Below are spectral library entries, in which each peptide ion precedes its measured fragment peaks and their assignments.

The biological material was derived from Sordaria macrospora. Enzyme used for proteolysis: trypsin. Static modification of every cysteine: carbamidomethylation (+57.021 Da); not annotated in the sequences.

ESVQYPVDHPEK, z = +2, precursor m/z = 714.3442
- 101.0706 | 7 (imm(Q));
- 159.1122 | 3;
- 189.0866 | 3 (a2);
- 199.0714 | 11 (b2-H2O);
- 217.0819 | 8 (b2);
- 228.1346 | 15 (int(VQ));
- 235.1189 | 3 (int(HP));
- 247.1072 | 3;
- 252.1344 | 8;
- 264.1344 | 5 (int(QY-CO));
- 270.1442 | 4;
- 280.1289 | 8;
- 292.1285 | 3 (int(QY));
- 298.1395 | 20 (b3-H2O);
- 301.8138 | 5;
- 315.1661 | 11 (int(SVQ));
- 316.1497 | 3 (b3);
- 333.1747 | 4;
- 373.2084 | 19 (y3);
- 380.1550 | 5;
- 421.2220 | 6;
- 426.1981 | 11 (b4-H2O);
- 444.2086 | 6 (b4);
- 449.2131 | 14 (int(PVDH));
- 492.2554 | 7 (y4-H2O);
- 510.2659 | 16 (y4);
- 589.2618 | 6 (b5-H2O);
- 607.2748 | 3 (b5);
- 612.2773 | 6;
- 625.2919 | 6 (y5);
- 675.3065 | 3 (int(PVDHPE));
- 693.3176 | 5;
- 724.3553 | 4 (y6);
- 803.4031 | 8;
- 821.4147 | 100 (y7);
- 966.4637 | 4 (y8-H2O);
- 984.4762 | 46 (y8);
- 1094.5200 | 3 (y9-H2O);
- 1095.5128 | 15 (y9-NH3);
- 1112.5417 | 7 (y9)
Est. probability: 99%

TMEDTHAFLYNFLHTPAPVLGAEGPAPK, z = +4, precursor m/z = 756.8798
- 226.1545 | 3 (y2-H2O);
- 230.0767 | 4;
- 233.0942 | 3 (b2);
- 239.1137 | 3 (int(TH));
- 244.1647 | 17 (y2);
- 301.1141 | 6;
- 385.2135 | 4;
- 412.2549 | 6 (y4);
- 469.2759 | 20 (y5);
- 470.2951 | 5;
- 580.3043 | 3 (y6-H2O);
- 598.3193 | 16 (y6);
- 669.3576 | 14 (y7);
- 715.2656 | 3 (b6);
- 726.3776 | 71 (y8);
- 769.4222 | 9 (y16-NH3++);
- 786.3062 | 7 (b7);
- 839.4620 | 33 (y9);
- 889.4045 | 4;
- 933.3705 | 6 (b8);
- 949.4442 | 8;
- 1046.4556 | 8 (b9);
- 1058.4242 | 5;
- 1079.5323 | 4;
- 1084.5094 | 4 (b19-H2O++);
- 1085.0272 | 3;
- 1203.6807 | 4 (y13);
- 1204.6238 | 4;
- 1209.5054 | 3 (b10);
- 1323.5608 | 3 (b11);
- 1583.7158 | 6 (b13);
- 1720.7318 | 4;
- 1720.7729 | 11 (b14);
- 1803.7886 | 5 (b15-H2O);
- 1821.7941 | 6;
- 1821.8190 | 24 (b15);
- 1961.9037 | 6 (a17);
- 1971.8995 | 16 (b17-H2O);
- 1989.9178 | 100 (b17);
- 2186.0359 | 44 (b19)
Est. probability: 99%

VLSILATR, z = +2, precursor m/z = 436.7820
- 70.0658 | 1;
- 72.0811 | 50 (imm(V));
- 86.0968 | 48 (imm(L/I));
- 155.1172 | 2;
- 173.1285 | 10 (int(LS-CO));
- 175.1189 | 8 (y1);
- 185.1645 | 84 (a2);
- 197.2565 | 1;
- 197.2788 | 1;
- 201.1234 | 7 (int(LS));
- 213.1599 | 29 (b2);
- 259.1400 | 3 (y2-NH3);
- 276.1656 | 2 (y2);
- 282.1812 | 9 (b3-H2O);
- 296.1974 | 2 (int(LSI-H2O));
- 300.1919 | 5 (b3);
- 314.2077 | 4 (int(LSI));
- 330.1757 | 2 (y3-NH3);
- 347.2028 | 13 (y3);
- 367.2712 | 3;
- 378.2424 | 1 (y7-H2O++);
- 395.2643 | 1 (b4-H2O);
- 460.2870 | 33 (y4);
- 515.3681 | 1;
- 573.3706 | 13 (y5);
- 660.4033 | 100 (y6);
- 670.3894 | 2;
- 773.4872 | 7 (y7);
- 854.1552 | 1
Est. probability: 99%